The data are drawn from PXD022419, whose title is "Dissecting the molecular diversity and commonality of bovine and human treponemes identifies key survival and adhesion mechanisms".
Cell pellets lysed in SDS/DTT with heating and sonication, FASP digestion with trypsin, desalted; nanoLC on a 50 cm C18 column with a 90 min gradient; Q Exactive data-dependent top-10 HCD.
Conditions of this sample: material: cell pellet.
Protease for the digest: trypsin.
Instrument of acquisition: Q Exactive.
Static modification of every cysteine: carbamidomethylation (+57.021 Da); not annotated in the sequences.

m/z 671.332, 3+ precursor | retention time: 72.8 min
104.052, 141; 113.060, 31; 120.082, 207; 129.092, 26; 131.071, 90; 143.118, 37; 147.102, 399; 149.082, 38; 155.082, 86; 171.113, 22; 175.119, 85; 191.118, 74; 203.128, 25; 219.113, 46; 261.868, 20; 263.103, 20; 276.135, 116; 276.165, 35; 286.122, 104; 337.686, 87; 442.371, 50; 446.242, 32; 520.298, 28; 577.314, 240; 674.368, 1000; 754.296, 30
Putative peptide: AFGLQGIGSFDNMPGMITR
Estimated confidence: good
PTMs: none
Share of listed intensity explained: 77%
Cleavages seen: 7 of 18
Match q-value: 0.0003
Order not shown by the fragments: A1-F2, L4-M13, M16-I17
Peak annotations: {"104.052": "immonium M", "120.082": "immonium F", "143.118": "int. GL-CO", "155.082": "int. PG", "171.113": "int. GL", "175.119": "y1", "191.118": "a2", "219.113": "b2", "263.103": "int. FD", "276.135": "b3", "276.165": "y2", "286.122": "int. MPG", "337.686": "y6++", "446.242": "int. FGLQ", "520.298": "y4", "577.314": "y5", "674.368": "y6"}